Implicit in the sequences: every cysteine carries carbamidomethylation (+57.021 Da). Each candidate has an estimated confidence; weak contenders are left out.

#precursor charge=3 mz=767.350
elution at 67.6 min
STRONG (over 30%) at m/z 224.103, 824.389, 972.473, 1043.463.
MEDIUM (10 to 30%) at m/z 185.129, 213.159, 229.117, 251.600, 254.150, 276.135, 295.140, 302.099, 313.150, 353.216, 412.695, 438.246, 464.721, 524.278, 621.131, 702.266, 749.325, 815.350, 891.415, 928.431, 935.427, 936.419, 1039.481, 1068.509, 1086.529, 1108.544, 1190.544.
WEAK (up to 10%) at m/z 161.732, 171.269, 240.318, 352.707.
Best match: HFCQEILDFASQPSDSPGHK
Chance of being right: 0.90
Next best: -
Mods: only the fixed ones | Molecular formula: C100H146N28O33S | Calculated monoisotopic mass: 2299.0328 Da | Share of listed intensity explained: 51% | Backbone bonds with an ion: 7 of 19 | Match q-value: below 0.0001
Peak assignments: 229.117 (int(LD)) | 295.140 (int(SQP-H2O)) | 313.150 (int(SQP)) | 412.695 (y8++) | 438.246 (y4+) | 464.721 (b7++) | 702.266 (b5+) | 815.350 (b6+) | 824.389 (y8+) | 928.431 (b7+) | 935.427 (y9-NH3+) | 1039.481 (y10+) | 1043.463 (b8+)

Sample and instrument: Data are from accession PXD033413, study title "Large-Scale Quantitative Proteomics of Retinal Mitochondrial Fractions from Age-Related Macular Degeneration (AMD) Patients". Taxonomy: Homo sapiens. Sample details: material: retinal pigment epithelium, organelle-enriched fraction; clinical group: no AMD (Minnesota Grading System stage 1). enzyme=trypsin. Source instrument: Orbitrap Fusion Lumos.